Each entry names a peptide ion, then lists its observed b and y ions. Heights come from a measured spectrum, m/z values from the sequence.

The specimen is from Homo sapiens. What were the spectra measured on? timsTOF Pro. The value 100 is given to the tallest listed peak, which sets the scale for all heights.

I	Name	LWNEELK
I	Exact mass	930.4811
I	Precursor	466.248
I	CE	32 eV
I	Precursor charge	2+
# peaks
(300.171,44) "b2"
(389.239,100) "y3"
(518.282,38) "y4"
(632.325,66) "y5"
(672.299,40) "b5"
(818.404,78) "y6"
END

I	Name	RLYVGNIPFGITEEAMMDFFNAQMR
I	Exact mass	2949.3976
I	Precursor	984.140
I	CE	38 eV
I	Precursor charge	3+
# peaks
(306.159,17) "y2"
(434.218,51) "y3"
(505.255,33) "y4"
(514.735,51) "y8++"
(615.853,36) "b11++"
(619.298,53) "y5"
(645.775,47) "y10++"
(666.377,56) "b12++"
(730.898,73) "b13++"
(766.366,47) "y6"
(795.420,49) "b14++"
(816.473,32) "b7"
(830.938,100) "b15++"
(896.459,38) "b16++"
(913.435,34) "y7"
(961.979,40) "b17++"
(1019.492,41) "b18++"
(1028.462,42) "y8"
(1060.594,30) "b9"
(1067.973,43) "y18++"
(1117.615,24) "b10"
(1159.502,27) "y9"
(1223.582,46) "b21++"
(1230.699,35) "b11"
(1290.543,37) "y10"
(1323.130,33) "b23++"
(1660.869,5) "b15"
END

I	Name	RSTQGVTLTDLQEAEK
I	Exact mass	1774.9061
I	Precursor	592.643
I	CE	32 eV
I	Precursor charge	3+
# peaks
(365.696,79) "b7++"
(476.235,100) "y4"
(530.268,40) "b5"
(530.275,58) "b10++"
(604.294,48) "y5"
(629.337,86) "b6"
(717.378,71) "y6"
(730.384,86) "b7"
(832.405,92) "y7"
(843.468,58) "b8"
(933.452,73) "y8"
(1046.536,54) "y9"
(1147.584,77) "y10"
END